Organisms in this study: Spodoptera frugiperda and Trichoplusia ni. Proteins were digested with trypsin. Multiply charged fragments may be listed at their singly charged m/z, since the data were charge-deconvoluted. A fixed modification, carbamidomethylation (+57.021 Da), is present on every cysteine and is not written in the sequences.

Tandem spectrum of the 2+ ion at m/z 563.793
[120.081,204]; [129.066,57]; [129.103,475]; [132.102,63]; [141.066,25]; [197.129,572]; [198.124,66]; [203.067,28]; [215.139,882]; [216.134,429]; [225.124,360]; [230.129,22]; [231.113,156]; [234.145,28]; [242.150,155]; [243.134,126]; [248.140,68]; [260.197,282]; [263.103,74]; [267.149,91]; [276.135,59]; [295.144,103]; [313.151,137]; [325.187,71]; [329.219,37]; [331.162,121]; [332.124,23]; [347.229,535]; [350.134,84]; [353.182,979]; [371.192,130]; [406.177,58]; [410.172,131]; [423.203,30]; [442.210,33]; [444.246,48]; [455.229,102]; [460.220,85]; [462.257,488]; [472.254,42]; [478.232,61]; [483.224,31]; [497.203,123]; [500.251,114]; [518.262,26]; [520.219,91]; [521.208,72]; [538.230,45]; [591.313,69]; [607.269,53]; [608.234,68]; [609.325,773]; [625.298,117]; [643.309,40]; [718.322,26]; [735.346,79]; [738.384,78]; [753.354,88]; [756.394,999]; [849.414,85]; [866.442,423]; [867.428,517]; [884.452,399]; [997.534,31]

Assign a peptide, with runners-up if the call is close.
ELQFFDSKL
Match probability: 0.99

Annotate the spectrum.
y1 132.102, y2 260.197, y3 347.229, y4 462.257, y5 609.325, y6 756.394, y7 884.452, y8 997.534, b2 243.134, b3 371.192, b4 518.262, y3-H2O 329.219, y4-H2O 444.246, y5-H2O 591.313, y6-H2O 738.384, y7-H2O 866.442, y7-NH3 867.428, b2-H2O 225.124, b3-H2O 353.182, b4-H2O 500.251, a2 215.139, int. SK-H2O 198.124, int. DS 203.067, int. SK 216.134, int. LQ 242.150, int. QF-CO 248.140, int. FD 263.103, int. FF-CO 267.149, int. QF 276.135, int. FF 295.144, int. DSK-H2O 313.151, int. DSK 331.162, int. FDS-H2O 332.124, int. FDS 350.134, int. FFD 410.172, int. QFF 423.203, int. FDSK 478.232, int. FFDS 497.203, int. QFFD 538.230, Imm-F 120.081

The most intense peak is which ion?
You are looking at y6 at m/z 756.394, which corresponds to the last 6 residues (FFDSKL), charge 1+.

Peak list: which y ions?
y1, y2, y3, y4, y5, y6, y7 and y8.

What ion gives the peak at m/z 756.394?
m/z 756.394, ion y6, the last 6 residues (FFDSKL), charge 1+.